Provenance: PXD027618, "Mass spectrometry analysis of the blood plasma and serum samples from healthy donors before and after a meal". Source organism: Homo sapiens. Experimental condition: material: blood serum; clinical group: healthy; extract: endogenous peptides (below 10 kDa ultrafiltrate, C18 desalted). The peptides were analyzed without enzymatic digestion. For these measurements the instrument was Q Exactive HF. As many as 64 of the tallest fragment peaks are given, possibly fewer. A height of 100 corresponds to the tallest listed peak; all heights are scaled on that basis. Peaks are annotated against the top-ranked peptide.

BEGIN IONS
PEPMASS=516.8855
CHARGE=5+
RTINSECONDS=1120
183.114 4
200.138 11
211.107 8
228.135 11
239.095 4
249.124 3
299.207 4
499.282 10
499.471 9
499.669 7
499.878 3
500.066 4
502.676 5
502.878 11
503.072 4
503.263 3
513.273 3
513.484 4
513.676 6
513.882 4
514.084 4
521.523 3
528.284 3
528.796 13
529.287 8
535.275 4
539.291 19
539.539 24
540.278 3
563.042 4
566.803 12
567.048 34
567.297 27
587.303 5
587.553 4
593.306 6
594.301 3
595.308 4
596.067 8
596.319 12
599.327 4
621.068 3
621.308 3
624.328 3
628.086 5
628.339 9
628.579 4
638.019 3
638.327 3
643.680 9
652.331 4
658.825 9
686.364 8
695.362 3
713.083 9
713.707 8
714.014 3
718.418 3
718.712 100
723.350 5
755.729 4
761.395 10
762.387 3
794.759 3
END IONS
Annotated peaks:
y5 528.284
y9^2+ 528.796
y10^2+ 593.306
y11^2+ 658.825
y12^2+ 723.350
y16^3+ 643.680
y17^3+ 686.364
y18^3+ 718.712
y19^3+ 761.395
y21^5+ 502.676
b2 200.138
b3 299.207
b2-17 183.114
prec-18^5+ 513.273
prec-17^5+ 513.484
int. MRQL 529.287
y21^5+ 13C 502.878
y21^5+ 13C2 503.072
prec-17^5+ 13C 513.676
prec-17^5+ 13C2 513.882
prec-17^5+ 13C3 514.084
Interpretation: AKVQPQARKKEMEMRQLQRGPA [90%]
Modifications: none
Monoisotopic mass: 2579.3901 Da
Error: +0.4 ppm
Intensity explained: 43%
Bonds covered: 11 of 21
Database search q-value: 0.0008
From protein: Carboxypeptidase N catalytic chain (CPN1, P15169)
Location: 437-458
Taxon: Homo sapiens
Observed mass: 2579.391 Da
Order not shown by the fragments: A7-K10, M14-L17, Q18-A22